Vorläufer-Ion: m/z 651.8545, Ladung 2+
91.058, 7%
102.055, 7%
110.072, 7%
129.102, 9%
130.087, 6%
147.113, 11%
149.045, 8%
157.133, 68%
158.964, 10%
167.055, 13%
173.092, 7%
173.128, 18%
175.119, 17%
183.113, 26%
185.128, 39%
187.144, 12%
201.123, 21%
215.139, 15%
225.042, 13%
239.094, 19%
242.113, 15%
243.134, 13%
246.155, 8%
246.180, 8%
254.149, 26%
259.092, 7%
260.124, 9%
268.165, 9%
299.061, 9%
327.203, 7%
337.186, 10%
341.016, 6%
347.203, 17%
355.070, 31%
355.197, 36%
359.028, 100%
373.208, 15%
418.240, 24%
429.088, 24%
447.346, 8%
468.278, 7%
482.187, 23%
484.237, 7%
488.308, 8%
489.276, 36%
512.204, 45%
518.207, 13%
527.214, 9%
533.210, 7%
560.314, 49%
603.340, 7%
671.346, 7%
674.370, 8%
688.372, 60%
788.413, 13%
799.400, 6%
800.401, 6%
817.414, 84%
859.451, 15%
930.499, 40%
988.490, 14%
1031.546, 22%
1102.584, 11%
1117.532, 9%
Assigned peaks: imm. E 102.055 | int(AT) 173.092 | a2 173.128 | y1 175.119 | b2-H2O 183.113 | int(TL-CO) 187.144 | b2 201.123 | int(TL) 215.139 | int(SAT-H2O) 242.113 | int(LE) 243.134 | y2 246.155 | b3-H2O 254.149 | int(SAT) 260.124 | y3 347.203 | b4-H2O 355.197 | b4 373.208 | y4 418.240 | b5-H2O 468.278 | y5 489.276 | y6 560.314 | y7-NH3 671.346 | y7 688.372 | y8-H2O 799.400 | y8 817.414 | y9 930.499 | y10 1031.546 | y11 1102.584
First choice: LSATLEQAAATAR
P(correct): 99%
Competing matches: none
Monoisotopic mass: 1301.6939 Da
Mass error: +0.4 ppm
Intensity explained: 50%
Backbone bonds with an ion: 11 of 12
Precursor neutral mass: 1301.694 Da

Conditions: For digestion, trypsin was used. Mass spectrometer: Q Exactive. Fragmentation method: HCD.